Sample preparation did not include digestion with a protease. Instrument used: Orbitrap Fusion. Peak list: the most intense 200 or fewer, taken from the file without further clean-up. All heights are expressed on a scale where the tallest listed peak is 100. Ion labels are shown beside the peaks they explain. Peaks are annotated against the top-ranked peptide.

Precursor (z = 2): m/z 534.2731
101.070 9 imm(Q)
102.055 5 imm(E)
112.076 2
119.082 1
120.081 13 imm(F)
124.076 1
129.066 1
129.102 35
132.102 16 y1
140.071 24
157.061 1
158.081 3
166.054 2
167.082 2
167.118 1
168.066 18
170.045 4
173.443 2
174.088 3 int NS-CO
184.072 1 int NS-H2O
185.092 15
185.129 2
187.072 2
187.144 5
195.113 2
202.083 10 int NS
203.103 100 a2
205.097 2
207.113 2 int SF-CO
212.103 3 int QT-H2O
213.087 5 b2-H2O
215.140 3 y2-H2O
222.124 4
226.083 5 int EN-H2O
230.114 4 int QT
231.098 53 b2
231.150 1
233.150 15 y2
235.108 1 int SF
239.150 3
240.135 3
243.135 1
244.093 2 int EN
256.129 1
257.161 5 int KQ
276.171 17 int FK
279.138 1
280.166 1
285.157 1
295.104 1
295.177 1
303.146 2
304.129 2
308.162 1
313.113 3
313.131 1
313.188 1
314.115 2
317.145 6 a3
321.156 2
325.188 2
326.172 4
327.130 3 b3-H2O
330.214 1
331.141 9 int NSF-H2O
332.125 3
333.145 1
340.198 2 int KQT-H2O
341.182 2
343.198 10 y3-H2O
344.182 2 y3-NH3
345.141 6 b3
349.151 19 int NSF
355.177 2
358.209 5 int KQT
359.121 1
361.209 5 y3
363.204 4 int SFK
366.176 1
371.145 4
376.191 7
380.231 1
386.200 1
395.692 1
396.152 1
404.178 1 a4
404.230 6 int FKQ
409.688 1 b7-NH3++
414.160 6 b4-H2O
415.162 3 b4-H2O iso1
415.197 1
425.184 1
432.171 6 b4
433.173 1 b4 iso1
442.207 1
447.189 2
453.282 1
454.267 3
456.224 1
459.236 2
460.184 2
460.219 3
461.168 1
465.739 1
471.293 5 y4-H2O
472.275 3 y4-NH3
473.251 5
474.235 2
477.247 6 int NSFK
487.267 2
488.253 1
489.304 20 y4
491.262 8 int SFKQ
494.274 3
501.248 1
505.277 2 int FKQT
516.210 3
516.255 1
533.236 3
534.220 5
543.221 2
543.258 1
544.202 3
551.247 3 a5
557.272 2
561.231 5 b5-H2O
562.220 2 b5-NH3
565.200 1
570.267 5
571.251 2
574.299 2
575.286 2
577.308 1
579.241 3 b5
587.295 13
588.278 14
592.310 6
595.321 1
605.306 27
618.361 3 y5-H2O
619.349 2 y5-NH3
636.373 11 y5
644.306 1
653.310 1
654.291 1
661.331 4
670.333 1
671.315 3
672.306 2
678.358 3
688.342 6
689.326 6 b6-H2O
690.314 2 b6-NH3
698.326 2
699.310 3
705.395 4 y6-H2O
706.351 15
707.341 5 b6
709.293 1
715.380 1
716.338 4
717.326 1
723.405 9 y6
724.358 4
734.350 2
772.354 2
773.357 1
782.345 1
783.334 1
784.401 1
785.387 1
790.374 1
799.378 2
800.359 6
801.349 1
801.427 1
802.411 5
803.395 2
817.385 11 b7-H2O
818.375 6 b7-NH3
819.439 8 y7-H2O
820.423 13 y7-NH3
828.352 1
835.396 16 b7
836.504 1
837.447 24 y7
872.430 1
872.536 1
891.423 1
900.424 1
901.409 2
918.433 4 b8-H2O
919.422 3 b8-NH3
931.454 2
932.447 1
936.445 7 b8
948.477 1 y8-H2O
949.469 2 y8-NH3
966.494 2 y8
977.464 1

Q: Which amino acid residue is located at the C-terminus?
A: Leucine or isoleucine, symbol L/I.

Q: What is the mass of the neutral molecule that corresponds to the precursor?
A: It comes to 1066.532 Da, via (m/z − 1.00728) × 2.

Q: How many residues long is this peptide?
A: 9 amino acid residues.

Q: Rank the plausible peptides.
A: TENSFKQTI, very high